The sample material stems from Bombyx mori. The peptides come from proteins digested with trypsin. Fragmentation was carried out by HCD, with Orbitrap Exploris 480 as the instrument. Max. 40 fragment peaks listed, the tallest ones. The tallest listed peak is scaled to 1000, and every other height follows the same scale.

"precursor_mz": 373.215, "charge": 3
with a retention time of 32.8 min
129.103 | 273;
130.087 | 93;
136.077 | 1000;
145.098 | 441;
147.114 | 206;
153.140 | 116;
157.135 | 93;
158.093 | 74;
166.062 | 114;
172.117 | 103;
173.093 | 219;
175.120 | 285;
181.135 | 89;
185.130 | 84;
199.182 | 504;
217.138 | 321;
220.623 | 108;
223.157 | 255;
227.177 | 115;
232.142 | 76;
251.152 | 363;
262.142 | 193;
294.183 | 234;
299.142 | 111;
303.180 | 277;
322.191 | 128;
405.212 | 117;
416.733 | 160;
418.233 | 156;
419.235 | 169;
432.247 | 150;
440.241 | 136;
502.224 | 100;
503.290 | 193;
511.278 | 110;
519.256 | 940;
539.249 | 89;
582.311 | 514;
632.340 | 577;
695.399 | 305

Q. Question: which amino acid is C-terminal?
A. Arginine (R).

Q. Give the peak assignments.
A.
| m/z | ion |
|---|---|
| 175.120 | y1 |
| 232.142 | y2 |
| 303.180 | y3 |
| 440.241 | y4 |
| 220.623 | y4++ |
| 511.278 | y5 |
| 582.311 | y6 |
| 695.399 | y7 |
| 416.733 | y8++ |
| 173.093 | b2 |
| 158.093 | y1-NH3 |
| 145.098 | a2 |
| 322.191 | int ALH |

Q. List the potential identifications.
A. TALHLAAHAGR
Confidence in the match: 99%

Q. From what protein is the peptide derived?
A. Uncharacterized protein (A0A8R2DM57), residues 50 to 60; the same sequence is also encoded elsewhere (other genes: 2).

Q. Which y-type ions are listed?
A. y1, y2, y3, y4, y5, y6, y7 and y8.